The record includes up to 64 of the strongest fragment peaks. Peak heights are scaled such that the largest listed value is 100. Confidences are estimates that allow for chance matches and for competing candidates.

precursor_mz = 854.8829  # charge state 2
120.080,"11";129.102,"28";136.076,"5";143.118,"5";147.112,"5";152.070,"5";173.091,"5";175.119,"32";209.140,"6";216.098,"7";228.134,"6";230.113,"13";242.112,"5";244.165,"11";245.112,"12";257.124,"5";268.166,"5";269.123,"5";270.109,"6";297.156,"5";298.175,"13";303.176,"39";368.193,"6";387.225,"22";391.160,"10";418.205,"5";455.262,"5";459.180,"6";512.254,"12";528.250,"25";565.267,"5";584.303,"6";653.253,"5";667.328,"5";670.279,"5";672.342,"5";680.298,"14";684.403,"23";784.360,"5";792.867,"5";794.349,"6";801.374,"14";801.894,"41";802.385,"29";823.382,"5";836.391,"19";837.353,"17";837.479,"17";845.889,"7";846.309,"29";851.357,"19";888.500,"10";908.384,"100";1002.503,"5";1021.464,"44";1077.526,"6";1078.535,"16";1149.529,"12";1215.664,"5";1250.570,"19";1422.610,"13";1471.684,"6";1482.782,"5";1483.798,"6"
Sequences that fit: {"ATNGDTQLGGNDFDQR": "high"}
Modified residues: none
Formula: C68H105N23O29
Backbone bonds with an ion: 13 of 15
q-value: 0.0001
Observed mass: 1707.751 Da
Order not shown by the fragments: A1-T2, G4-D5
Assigned peaks:
- y8, 908.384
- y9, 1021.464
- y2, 303.176
- y1, 175.119
- y11, 1250.570
- y7, 851.357
- b8, 801.374
- y5, 680.298
- y13, 1422.610
- internal-TQ, 230.113
- y10, 1149.529
- immonium F, 120.080
- internal-FDQ, 391.160
- internal-TN, 216.098
- internal-LGG, 228.134
- y6, 794.349
- b5, 459.180
- b3-17, 270.109
- y3, 418.205
- y4, 565.267
- b3-18, 269.123
- b2, 173.091
- b7-18, 670.279

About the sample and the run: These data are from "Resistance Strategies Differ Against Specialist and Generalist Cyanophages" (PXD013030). Sample conditions: organism: Synechococcus; treatment: cyanophage infection. Digested with trypsin. The measurements used Q Exactive as the mass spectrometer and HCD for fragmentation.